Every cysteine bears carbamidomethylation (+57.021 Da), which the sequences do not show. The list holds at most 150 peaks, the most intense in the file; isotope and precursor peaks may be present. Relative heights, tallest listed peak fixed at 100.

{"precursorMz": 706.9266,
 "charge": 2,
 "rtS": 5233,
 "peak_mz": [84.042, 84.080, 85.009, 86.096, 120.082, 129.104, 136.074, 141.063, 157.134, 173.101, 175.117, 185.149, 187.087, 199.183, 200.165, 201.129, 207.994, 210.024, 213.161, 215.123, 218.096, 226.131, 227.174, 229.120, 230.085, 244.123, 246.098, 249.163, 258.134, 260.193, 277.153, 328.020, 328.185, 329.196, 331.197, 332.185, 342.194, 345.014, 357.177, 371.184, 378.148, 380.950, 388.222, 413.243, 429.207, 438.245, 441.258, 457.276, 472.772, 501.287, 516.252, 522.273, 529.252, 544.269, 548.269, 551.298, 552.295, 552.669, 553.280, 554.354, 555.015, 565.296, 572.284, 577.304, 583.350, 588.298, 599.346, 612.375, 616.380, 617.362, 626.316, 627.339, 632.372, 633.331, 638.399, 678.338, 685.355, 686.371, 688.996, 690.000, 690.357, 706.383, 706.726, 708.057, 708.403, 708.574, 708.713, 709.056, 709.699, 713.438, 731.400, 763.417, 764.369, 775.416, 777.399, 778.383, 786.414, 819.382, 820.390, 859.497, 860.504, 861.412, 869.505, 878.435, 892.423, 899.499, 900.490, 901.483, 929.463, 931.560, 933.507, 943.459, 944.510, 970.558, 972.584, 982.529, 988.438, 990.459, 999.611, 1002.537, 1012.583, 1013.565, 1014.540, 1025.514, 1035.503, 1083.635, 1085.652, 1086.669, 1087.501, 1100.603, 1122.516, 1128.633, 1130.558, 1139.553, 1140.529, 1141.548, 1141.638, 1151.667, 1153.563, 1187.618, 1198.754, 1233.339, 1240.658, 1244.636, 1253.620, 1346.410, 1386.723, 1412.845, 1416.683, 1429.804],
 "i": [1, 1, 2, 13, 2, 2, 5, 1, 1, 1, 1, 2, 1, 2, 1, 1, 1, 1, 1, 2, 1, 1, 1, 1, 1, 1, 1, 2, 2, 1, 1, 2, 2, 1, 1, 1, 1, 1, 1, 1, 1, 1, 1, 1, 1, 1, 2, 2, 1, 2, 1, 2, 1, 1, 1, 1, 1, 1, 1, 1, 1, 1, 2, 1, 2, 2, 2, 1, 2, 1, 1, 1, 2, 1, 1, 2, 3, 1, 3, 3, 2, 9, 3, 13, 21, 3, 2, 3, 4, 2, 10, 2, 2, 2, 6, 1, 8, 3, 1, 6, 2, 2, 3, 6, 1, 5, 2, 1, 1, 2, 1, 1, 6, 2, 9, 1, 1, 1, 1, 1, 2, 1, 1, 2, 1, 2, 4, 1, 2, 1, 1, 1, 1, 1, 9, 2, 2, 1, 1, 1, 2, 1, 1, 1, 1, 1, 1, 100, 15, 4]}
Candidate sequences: {"DVLLLKDVLQTR": "50%", "DVLILKDVLQTR": "50%"}
These differ only by I and L, which have the same mass.
Assigned peaks under the best match:
y1: 175.12
y5: 616.38
y6: 731.40
y7: 859.50
y8: 972.58
y9: 1085.65
y10: 1198.75
b3: 328.19
b5: 554.35
y5-NH3: 599.35
precursor: 1412.85
imm. K-NH3: 84.08
imm. L/I: 86.10
y7 iso1: 860.50

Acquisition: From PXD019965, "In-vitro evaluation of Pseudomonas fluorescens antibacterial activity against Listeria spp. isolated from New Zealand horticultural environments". This sample is of Pseudomonas fluorescens origin. Sample details: material: cells; medium: BHI broth; time: 24 h growth; extract: whole-cell lysate, tryptic digest. The proteins underwent trypsin digestion. Spectra were acquired on TripleTOF 6600.